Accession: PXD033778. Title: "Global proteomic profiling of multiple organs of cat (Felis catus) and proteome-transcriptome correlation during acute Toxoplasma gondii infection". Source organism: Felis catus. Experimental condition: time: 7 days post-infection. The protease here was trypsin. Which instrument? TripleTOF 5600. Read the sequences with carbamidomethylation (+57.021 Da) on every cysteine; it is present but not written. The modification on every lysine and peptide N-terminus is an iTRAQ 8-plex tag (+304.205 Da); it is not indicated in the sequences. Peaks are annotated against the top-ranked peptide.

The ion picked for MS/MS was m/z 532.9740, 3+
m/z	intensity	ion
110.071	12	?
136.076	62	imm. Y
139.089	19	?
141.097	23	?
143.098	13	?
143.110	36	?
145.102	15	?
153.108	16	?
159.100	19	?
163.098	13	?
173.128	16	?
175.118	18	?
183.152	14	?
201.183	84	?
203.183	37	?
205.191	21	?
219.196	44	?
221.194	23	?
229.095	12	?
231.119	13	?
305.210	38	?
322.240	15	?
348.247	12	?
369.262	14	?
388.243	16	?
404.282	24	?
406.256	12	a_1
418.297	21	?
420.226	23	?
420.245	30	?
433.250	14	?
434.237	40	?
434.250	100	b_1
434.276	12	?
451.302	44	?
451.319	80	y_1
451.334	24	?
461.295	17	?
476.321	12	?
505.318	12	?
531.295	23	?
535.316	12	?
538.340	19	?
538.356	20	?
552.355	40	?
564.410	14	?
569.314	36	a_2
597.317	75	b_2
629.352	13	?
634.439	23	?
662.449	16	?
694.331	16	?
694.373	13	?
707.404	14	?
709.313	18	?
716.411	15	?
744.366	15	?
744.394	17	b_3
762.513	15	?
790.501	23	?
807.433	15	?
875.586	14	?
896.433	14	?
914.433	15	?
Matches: {"EYFTSLTK": "85%"}
Modifications: only the fixed ones
Theoretical neutral mass: 1595.9020 Da
Mass error: -1.2 ppm
Share of listed intensity explained: 24%
Backbone bonds with an ion: 4 of 7
From protein: MIF4G domain-containing protein (UPF2, A0ABI7Y175)
Observed mass: 1595.900 Da
Order not fixed by the main ion series: T4-T7